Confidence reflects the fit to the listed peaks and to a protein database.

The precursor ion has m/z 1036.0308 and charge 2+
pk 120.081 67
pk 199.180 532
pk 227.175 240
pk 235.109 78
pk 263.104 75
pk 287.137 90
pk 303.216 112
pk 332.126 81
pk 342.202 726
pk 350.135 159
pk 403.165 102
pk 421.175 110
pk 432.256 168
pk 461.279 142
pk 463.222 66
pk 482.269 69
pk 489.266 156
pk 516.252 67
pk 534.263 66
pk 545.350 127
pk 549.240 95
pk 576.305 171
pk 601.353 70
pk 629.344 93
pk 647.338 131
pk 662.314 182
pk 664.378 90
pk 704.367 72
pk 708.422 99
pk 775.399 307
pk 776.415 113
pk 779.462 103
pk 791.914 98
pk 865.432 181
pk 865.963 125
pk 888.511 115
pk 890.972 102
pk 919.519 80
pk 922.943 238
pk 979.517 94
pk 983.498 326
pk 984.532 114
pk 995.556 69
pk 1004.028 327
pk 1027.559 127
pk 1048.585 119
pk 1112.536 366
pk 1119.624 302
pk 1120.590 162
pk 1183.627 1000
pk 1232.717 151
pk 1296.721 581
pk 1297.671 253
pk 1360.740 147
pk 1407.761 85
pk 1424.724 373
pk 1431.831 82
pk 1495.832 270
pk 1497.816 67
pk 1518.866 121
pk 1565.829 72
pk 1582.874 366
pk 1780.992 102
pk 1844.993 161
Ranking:
#1 LIDFSAQIAEGM[+15.9949]AYIERK	very strong
Mass error: +0.7 ppm; Share of listed intensity explained: 44%; Bonds covered: 11 of 17; Protein match: Tyrosine-protein kinase Lyn (LYN, P07948); Species: Homo sapiens; Observed mass: 2070.047 Da; Order not shown by the fragments: I8-A9, G11-Y14, R17-K18
Ions assigned:
120.081	immonium F
199.180	a2
227.175	b2
287.137	internal SAQ
303.216	y2
332.126	internal DFS-H2O
342.202	b3
350.135	internal DFS
432.256	y3
461.279	a4
463.222	internal IDFS
489.266	b4
545.350	y4
576.305	b5
647.338	b6
775.399	b7
865.432	y15(2+)
922.943	y16(2+)
983.498	y8
1004.028	p-CH4SO(2+)
1112.536	y9
1424.724	y12

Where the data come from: The sample derives from Homo sapiens. Protease for the digest: trypsin. The data were collected using HCD fragmentation.